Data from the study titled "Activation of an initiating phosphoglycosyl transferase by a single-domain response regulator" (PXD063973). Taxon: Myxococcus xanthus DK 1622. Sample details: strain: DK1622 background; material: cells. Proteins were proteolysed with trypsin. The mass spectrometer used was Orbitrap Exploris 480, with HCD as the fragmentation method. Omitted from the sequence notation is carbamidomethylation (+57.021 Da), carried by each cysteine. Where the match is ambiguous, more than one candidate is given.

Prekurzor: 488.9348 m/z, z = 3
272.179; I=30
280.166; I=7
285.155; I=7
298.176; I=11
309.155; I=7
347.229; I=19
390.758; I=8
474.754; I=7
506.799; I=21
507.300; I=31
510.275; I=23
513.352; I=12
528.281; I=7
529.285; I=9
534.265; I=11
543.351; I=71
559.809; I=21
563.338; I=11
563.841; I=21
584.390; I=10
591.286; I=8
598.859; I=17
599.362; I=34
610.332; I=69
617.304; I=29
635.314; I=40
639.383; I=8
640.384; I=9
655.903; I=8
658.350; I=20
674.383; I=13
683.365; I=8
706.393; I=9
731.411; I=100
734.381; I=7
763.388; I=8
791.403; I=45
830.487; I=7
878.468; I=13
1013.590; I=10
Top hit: ERTFTVGMPVTVK - 0.99
Calculated monoisotopic mass: 1463.7806 Da | Error: +1.3 ppm | Bond coverage: 6 of 12 | Neutral mass: 1463.783 Da | Order not fixed by the main ion series: E1-F4, P9-V10, T11-K13
Fragment matches: 272.179 y(5) 2+, 280.166 int PVT-H2O, 298.176 int PVT, 309.155 b(5)-H2O 2+, 347.229 y(3), 534.265 b(4), 543.351 y(5), 617.304 b(5)-H2O, 635.314 b(5), 674.383 y(6), 731.411 y(7), 734.381 b(6), 791.403 b(7), 830.487 y(8)